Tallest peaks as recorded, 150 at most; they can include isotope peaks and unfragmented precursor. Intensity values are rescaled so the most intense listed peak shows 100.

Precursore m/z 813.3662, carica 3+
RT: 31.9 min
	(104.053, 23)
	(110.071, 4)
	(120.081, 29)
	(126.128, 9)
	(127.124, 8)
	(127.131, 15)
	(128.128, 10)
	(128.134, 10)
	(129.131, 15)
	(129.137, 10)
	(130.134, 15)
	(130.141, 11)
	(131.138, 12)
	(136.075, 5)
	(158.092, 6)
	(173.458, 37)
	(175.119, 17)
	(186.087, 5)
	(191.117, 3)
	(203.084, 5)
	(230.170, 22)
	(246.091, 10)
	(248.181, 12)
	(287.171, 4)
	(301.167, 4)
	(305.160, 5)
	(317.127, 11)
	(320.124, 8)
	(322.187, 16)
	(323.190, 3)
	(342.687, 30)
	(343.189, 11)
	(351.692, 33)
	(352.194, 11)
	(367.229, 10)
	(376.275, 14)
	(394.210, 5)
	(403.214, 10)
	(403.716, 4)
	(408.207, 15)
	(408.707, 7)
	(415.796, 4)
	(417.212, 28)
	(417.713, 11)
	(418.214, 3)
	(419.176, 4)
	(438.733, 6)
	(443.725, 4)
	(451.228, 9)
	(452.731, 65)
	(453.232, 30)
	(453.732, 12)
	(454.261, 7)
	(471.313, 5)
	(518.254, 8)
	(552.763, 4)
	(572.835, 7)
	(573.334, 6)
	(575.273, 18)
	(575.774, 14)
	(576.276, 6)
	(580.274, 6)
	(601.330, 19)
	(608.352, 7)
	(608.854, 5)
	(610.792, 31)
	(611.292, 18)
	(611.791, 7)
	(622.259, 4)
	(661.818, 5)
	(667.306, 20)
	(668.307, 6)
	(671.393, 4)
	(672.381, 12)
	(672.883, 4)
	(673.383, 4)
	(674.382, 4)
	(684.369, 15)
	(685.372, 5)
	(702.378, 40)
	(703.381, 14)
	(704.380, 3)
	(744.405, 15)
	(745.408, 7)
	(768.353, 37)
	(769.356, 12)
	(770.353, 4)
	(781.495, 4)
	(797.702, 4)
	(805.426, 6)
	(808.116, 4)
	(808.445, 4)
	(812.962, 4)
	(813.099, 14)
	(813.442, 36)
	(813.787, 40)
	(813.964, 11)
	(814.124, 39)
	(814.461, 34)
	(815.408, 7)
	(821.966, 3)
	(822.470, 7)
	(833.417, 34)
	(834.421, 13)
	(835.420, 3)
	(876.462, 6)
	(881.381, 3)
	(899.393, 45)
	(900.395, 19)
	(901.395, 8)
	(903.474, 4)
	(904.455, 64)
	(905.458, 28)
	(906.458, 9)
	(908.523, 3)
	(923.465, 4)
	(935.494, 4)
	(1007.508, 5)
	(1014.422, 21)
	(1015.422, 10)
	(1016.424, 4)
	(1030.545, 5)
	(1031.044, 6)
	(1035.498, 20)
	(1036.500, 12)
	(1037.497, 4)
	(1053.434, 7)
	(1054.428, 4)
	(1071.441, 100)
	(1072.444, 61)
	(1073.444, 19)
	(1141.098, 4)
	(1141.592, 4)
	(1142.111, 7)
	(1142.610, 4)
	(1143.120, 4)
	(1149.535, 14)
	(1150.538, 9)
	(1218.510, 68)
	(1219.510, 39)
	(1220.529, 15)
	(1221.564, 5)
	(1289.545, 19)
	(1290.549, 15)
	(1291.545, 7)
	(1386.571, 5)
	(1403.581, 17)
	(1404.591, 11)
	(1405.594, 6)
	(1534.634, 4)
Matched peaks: 175.119 = y1 | 322.187 = y2 | 451.228 = y3 | 580.274 = y4 | 667.306 = y5 | 768.353 = y6 | 899.393 = y7 | 1014.422 = y8 | 1071.441 = y9 | 1218.510 = y10 | 1289.545 = y11 | 1403.581 = y12 | 1534.634 = y13 | 367.229 = b1 | 454.261 = b2 | 601.330 = b3 | 301.167 = b3^2 | 702.378 = b4 | 351.692 = b4^2 | 833.417 = b5 | 417.212 = b5^2 | 904.455 = b6 | 452.731 = b6^2 | 1035.498 = b7 | 518.254 = b7^2 | 1149.535 = b8 | 575.273 = b8^2 | 610.792 = b9^2 | 158.092 = y1-17 | 305.160 = y2-17 | 881.381 = y7-18 | 1053.434 = y9-18 | 1386.571 = y12-17 | 684.369 = b4-18 | 342.687 = b4-18^2 | 815.408 = b5-18 | 408.207 = b5-18^2 | 443.725 = b6-18^2 | 674.382 = a4 | 805.426 = a5 | 876.462 = a6 | 186.087 = internal NA | 203.084 = internal MA | 246.091 = internal MN | 317.127 = internal AMN | 320.124 = internal FGD | 104.053 = immonium M | 110.071 = immonium H | 120.081 = immonium F | 230.170 = cleaved tag | 126.128 = tag reporter | 127.124 = tag reporter | 127.131 = tag reporter | 128.128 = tag reporter | 128.134 = tag reporter | 129.131 = tag reporter | 129.137 = tag reporter | 130.134 = tag reporter | 130.141 = tag reporter | 131.138 = tag reporter | 323.190 = y2 isotope | 343.189 = b4-18^2 isotope | 352.194 = b4^2 isotope | 408.707 = b5-18^2 isotope | 417.713 = b5^2 isotope | 418.214 = b5^2 2nd isotope | 453.232 = b6^2 isotope | 453.732 = b6^2 2nd isotope | 575.774 = b8^2 isotope | 576.276 = b8^2 2nd isotope | 611.292 = b9^2 isotope | 611.791 = b9^2 2nd isotope | 668.307 = y5 isotope | 685.372 = b4-18 isotope | 703.381 = b4 isotope | 704.380 = b4 2nd isotope | 769.356 = y6 isotope | 770.353 = y6 2nd isotope | 834.421 = b5 isotope | 835.420 = b5 2nd isotope | 900.395 = y7 isotope | 901.395 = y7 2nd isotope | 905.458 = b6 isotope | 906.458 = b6 2nd isotope | 1015.422 = y8 isotope | 1016.424 = y8 2nd isotope | 1036.500 = b7 isotope | 1037.497 = b7 2nd isotope | 1072.444 = y9 isotope | 1073.444 = y9 2nd isotope | 1150.538 = b8 isotope | 1219.510 = y10 isotope | 1290.549 = y11 isotope | 1291.545 = y11 2nd isotope | 1404.591 = y12 isotope | 1405.594 = y12 2nd isotope
Best match: (+229.16)-HSFTMAMNAFGDMTSEEFR (confidence 0.99)
Precursor error: +2.6 ppm
Backbone bonds with an ion: 18 of 18
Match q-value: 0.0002
Source protein: Procathepsin L (CTSL, P07711)
Protein's organism: Homo sapiens
Measured neutral mass: 2437.077 Da
Order taken from the database: none

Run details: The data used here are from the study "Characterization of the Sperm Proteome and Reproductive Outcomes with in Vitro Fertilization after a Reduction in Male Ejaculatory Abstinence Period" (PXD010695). Taxonomy: Homo sapiens. Sample conditions: material: sperm from semen; clinical group: normal. Peptides were produced with trypsin as the protease. The fragmentation method was HCD, and the measurements were made on Orbitrap Fusion.